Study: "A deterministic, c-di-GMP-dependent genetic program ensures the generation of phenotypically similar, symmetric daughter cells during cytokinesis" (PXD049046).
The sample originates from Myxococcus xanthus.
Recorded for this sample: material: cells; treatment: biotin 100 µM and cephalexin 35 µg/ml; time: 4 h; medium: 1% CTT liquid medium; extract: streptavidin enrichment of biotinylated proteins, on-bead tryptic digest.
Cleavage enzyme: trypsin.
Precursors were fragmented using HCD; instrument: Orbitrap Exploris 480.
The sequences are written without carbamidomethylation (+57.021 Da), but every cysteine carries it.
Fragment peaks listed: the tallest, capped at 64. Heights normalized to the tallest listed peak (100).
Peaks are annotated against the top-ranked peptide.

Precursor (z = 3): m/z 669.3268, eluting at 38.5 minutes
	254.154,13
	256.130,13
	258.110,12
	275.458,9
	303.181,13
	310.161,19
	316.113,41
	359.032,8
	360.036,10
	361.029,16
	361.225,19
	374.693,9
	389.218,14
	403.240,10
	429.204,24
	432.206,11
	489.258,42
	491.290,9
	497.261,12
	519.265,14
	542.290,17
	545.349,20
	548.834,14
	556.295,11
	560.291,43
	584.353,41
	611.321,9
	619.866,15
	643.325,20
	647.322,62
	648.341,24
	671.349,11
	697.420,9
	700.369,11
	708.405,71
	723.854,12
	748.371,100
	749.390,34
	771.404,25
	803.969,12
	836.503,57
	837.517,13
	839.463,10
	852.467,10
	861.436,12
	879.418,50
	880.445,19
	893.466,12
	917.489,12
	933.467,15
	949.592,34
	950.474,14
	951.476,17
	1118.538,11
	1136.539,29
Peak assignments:
303.181 → y(2) +QR
489.258 → y(3) +W
560.291 → y(4) +A
647.322 → y(5) +S
748.371 → y(6) +T
374.693 → y(6)++
879.418 → y(7) +M
316.113 → b(3) +ADE
429.204 → b(4) +L
542.290 → b(5) +L
723.854 → y(13)-H2O++
258.110 → GEA internal
Proposed sequence: ADELLQTVGEAMTSAWQR - very high
Monoisotopic mass: 2004.9575 Da
Error: +0.5 ppm
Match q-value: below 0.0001
Protein: Response regulator/chemotaxis protein CheW (MXAN_6032, Q1CZK6)
Residues: 107-124
Neutral mass: 2004.959 Da
Order taken from the database: A1-E3, Q6-A11, Q17-R18